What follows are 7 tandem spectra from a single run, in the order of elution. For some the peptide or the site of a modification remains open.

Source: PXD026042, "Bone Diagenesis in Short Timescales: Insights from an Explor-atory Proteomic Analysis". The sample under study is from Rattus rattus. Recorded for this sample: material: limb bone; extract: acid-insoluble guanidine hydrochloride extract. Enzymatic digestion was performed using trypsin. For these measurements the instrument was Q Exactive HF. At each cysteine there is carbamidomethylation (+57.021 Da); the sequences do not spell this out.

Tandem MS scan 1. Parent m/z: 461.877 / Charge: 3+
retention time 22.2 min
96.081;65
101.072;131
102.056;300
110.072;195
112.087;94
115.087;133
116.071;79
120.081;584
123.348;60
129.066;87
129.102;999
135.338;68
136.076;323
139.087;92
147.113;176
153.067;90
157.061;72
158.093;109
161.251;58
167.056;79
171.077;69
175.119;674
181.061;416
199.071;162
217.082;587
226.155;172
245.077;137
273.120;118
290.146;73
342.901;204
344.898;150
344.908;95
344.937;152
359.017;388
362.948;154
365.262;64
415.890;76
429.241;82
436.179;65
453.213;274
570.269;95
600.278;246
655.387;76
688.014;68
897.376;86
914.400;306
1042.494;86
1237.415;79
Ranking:
- DEPKGEQFYDR (0.99)
PTMs: none | Molecular formula: C60H86N16O22 | Intensity explained: 49% | Bonds covered: 7 of 10 | Peptide ends: one end was not made by the enzyme
Ions assigned:
  175.12 y1
  217.08 a2
  120.08 F immonium
  136.08 Y immonium
  914.40 y7
  102.06 E immonium
  453.21 y3
  600.28 y4
  226.16 internal-PK
  245.08 b2
  101.07 Q immonium
  273.12 y2-NH3
  158.09 y1-NH3
  112.09 R-NH3 immonium
  1042.49 y8
  897.38 y7-NH3
  290.15 y2
  436.18 y3-NH3

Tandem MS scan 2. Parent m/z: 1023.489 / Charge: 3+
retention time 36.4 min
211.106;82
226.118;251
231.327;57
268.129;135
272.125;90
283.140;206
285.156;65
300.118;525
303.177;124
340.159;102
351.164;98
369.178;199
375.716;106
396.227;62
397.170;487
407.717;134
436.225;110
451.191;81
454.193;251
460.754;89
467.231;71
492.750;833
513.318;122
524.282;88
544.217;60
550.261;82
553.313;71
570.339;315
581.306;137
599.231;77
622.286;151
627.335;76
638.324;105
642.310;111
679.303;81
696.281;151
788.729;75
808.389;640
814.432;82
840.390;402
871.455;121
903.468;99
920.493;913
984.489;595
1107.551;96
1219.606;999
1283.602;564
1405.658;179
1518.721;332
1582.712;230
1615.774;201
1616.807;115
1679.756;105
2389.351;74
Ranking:
- GPQGLQGQQGGVGPAGPP(ox)GEP(ox)GEP(ox)GPM(ox)GPIGAR (0.30)
- GPQGLQGQQGGVGPAGPP(ox)GEP(ox)GEP(ox)GP(ox)MGPIGAR (0.10)
Too few site-determining ions to place the modification firmly.
Ions assigned for the leading candidate:
  1219.61 y13-CH4SO
  920.49 y10-CH4SO
  492.75 y10^2+
  808.39 y17-CH4SO^2+
  984.49 y10
  1283.60 y13
  300.12 internal-P(ox)GE
  397.17 internal-PP(ox)GE
  840.39 y17^2+
  1518.72 y16-CH4SO
  570.34 y6
  226.12 internal-GPA
  1582.71 y16
  283.14 b3
  1615.77 y17-CH4SO
  581.31 b6
  268.13 internal-GPP(ox)
  407.72 y8^2+
  303.18 y3
  513.32 y5
  871.46 y9
  642.31 y13^2+
  436.23 y9^2+
  375.72 y8-CH4SO^2+
  1679.76 y17
  638.32 b7
  340.16 b4
  1107.55 b12
  460.75 y10-CH4SO^2+
  524.28 internal-PQGLQ
  814.43 y8
  599.23 internal-P(ox)GEP(ox)GE
  553.31 y6-NH3

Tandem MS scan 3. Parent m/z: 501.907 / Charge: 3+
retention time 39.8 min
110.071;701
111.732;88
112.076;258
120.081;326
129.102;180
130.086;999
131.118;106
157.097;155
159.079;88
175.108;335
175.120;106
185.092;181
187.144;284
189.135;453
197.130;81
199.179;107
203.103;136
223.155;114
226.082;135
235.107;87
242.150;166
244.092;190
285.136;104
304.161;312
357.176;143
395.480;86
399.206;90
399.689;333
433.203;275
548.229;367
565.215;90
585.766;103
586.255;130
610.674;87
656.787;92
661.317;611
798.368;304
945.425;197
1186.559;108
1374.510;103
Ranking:
- TTLQDFHLDEDR(me) (0.45)
- TTLQDFHLDED(me)R (0.35)
- TTLQDFHLDE(me)DR (0.05)
Too few site-determining ions to place the modification firmly.
Ions assigned for the leading candidate:
  110.07 H immonium
  661.32 y5
  189.14 y1
  548.23 y4
  175.11 a2
  399.69 y6^2+
  120.08 F immonium
  304.16 y2
  798.37 y6
  433.20 y3
  945.43 y7
  244.09 internal-QD
  185.09 b2-H2O
  242.15 internal-LQ
  357.18 internal-LQD
  203.10 b2
  586.26 y9-NH3^2+
  285.14 internal-FH
  585.77 y9-H2O^2+

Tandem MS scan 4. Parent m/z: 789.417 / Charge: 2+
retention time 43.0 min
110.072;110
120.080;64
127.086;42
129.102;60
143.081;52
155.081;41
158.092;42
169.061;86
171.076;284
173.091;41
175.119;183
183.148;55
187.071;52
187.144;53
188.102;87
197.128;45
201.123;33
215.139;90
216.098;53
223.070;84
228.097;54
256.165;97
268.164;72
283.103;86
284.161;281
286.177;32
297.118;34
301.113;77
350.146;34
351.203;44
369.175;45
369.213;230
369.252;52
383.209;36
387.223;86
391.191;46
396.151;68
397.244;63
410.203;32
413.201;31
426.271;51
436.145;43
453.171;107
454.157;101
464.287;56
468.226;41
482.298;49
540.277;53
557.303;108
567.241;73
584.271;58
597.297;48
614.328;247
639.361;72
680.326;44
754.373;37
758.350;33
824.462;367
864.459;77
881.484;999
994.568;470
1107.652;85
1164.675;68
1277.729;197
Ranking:
- EGNP(ox)GLLGPIGP(ox)P(ox)GVR (0.75)
Ions assigned:
  881.48 y9
  994.57 y10
  824.46 y8
  171.08 internal-P(ox)G
  284.16 internal-P(ox)GL
  614.33 y6
  1277.73 y13
  175.12 y1
  557.30 y5
  453.17 b5-H2O
  454.16 b5-NH3
  283.10 b3-H2O
  169.06 b2-H2O
  1107.65 y11
  864.46 y9-NH3
  301.11 b3
  567.24 b6-NH3
  639.36 y13^2+
  268.16 internal-LGP
  396.15 b4-H2O
  1164.68 y12
  397.24 internal-P(ox)GLL
  584.27 b6
  228.10 internal-NP(ox)
  540.28 y5-NH3
  187.07 b2
  143.08 internal-P(ox)G-CO
  597.30 y6-NH3
  680.33 b7-NH3
  158.09 y1-NH3
  127.09 internal-GP-CO
  155.08 internal-GP
  754.37 b8

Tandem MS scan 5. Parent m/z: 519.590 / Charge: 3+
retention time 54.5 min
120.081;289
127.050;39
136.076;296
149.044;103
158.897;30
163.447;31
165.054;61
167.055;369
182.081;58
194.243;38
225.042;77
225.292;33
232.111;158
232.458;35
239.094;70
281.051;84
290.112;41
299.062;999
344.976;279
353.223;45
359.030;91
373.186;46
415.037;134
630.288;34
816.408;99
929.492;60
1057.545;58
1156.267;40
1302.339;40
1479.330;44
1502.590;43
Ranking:
- CVTDRLAIQFGNY (0.90)
PTMs: only the fixed ones | Molecular formula: C68H105N19O21S | Intensity explained: 28% | Bonds covered: 5 of 12 | Peptide ends: one end was not made by the enzyme
Ions assigned:
  136.08 Y immonium
  120.08 F immonium
  232.11 a2
  816.41 b7
  929.49 b8
  1057.55 b9
  182.08 y1
  373.19 b6^2+

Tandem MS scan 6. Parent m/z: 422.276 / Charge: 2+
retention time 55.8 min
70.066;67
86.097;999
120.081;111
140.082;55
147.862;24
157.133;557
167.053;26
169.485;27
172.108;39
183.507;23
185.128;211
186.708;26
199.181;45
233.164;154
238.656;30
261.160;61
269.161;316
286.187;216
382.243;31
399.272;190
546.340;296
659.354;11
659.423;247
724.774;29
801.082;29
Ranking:
- ALLFIPR(me) (0.90)
PTMs: methylation on R7 | Molecular formula: C42H70N10O8 | Intensity explained: 92% | Bonds covered: 4 of 6
Ions assigned:
  86.10 L/I immonium
  157.13 a2
  269.16 y2-NH3
  546.34 y4
  659.42 y5
  286.19 y2
  185.13 b2
  399.27 y3
  233.16 internal-LF-CO
  120.08 F immonium
  70.07 P immonium
  261.16 internal-LF
  172.11 y1-NH3
  382.24 y3-NH3

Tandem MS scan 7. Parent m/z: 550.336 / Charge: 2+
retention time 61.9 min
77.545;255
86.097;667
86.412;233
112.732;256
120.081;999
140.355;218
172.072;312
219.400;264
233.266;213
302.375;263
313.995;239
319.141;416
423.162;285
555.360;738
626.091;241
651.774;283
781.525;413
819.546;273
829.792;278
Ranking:
- NGFLLPLVRA (0.65)
Ions assigned:
  120.08 F immonium
  555.36 y5
  86.10 L/I immonium
  319.14 b3
  781.53 y7
  172.07 b2